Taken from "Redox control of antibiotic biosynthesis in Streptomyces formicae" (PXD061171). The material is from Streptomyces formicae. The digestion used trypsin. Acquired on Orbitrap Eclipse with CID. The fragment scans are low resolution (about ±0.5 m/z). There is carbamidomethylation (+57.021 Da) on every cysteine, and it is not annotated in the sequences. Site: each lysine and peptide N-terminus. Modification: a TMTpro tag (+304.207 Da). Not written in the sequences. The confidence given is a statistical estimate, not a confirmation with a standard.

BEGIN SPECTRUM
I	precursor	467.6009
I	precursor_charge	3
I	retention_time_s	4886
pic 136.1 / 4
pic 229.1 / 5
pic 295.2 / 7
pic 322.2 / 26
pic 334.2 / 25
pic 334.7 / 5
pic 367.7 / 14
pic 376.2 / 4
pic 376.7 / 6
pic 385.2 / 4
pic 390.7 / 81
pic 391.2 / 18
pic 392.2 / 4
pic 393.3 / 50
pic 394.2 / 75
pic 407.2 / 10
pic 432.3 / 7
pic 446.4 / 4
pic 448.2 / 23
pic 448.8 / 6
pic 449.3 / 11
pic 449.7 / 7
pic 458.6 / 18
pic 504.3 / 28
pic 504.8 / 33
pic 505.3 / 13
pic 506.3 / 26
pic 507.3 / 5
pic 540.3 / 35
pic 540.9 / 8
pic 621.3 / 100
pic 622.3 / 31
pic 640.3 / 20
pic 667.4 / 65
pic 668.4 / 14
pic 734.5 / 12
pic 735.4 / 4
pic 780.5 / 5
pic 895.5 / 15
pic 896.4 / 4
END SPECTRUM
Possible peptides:
1. AQYLDIAFR | high, 99%
Modified residues: only the fixed ones
Elemental formula: C59[13C]7H102N14[15N]2O17
Precursor mass error: +1.7 ppm
Intensity explained: 70%
Bond coverage: 6 of 8
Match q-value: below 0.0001
Protein: MutT/NUDIX family protein (KY5_0708, A0A291Q2L6)
Organism: Streptomyces formicae
Matched peaks: 621.3 = y5, 390.7 = b4++, 667.4 = b3, 393.3 = y3, 540.3 = b7++, 504.8 = b6++, 622.3 = y5 13C, 504.3 = b2, 322.2 = y2, 506.3 = y4, 448.2 = b5++, 895.5 = b5, 367.7 = y6++, 668.4 = b3 13C, 734.5 = y6, 449.7 = y7++, 507.3 = y4 13C, 780.5 = b4, 896.4 = b5 13C, 735.4 = y6 13C, 136.1 = Y immonium